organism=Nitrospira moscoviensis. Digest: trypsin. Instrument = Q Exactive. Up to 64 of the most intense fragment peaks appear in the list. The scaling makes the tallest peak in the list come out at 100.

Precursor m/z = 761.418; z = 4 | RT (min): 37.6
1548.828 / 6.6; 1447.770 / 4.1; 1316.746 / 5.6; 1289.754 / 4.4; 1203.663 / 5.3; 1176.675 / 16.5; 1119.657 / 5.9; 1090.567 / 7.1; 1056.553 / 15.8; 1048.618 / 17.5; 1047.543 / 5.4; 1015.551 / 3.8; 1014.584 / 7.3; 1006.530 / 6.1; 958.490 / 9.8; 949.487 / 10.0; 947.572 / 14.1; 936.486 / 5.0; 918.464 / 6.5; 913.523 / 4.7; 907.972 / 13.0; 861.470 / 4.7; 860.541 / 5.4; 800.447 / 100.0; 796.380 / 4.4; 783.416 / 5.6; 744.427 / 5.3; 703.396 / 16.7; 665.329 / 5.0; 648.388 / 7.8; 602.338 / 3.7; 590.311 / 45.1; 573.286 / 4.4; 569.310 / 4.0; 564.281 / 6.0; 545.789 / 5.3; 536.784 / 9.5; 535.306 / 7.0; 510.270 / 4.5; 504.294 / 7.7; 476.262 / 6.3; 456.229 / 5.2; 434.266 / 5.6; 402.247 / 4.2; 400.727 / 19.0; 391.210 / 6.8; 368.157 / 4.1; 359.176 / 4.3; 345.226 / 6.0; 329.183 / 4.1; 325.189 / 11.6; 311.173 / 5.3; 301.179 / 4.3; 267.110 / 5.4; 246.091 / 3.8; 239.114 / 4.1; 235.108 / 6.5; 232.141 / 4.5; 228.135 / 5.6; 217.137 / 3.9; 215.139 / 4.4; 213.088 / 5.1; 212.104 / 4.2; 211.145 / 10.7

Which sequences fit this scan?
AYRIPPYGTALLMTHETLTIPINMIGR, 0.99

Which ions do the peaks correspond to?
800.447 is y7, 590.311 is y5, 400.727 is y7++, 703.396 is y6, 1056.553 is b19-H2O++, 907.972 is b16++, 325.189 is int PIN, 211.145 is int IP, 949.487 is b17-H2O++, 958.490 is b17++, 536.784 is b10-H2O++, 504.294 is b4, 1014.584 is y9, 1090.567 is b10, 391.210 is b3, 1548.828 is b14, 235.108 is b2, 476.262 is y4, 1006.530 is b18-NH3++, 345.226 is y3, 228.135 is int IN, 783.416 is y7-NH3, 1316.746 is b12, 267.110 is int HE, 545.789 is b10++, 1203.663 is b11, 456.229 is int PINM, 861.470 is b7, 913.523 is y8, 232.141 is y2, 510.270 is b9++, 215.139 is int TL, 573.286 is y5-NH3, 359.176 is int INM, 301.179 is b5++, 239.114 is int TH, 1447.770 is b13, 368.157 is int THE, 569.310 is int PINMI, 246.091 is int NM, 602.338 is b11++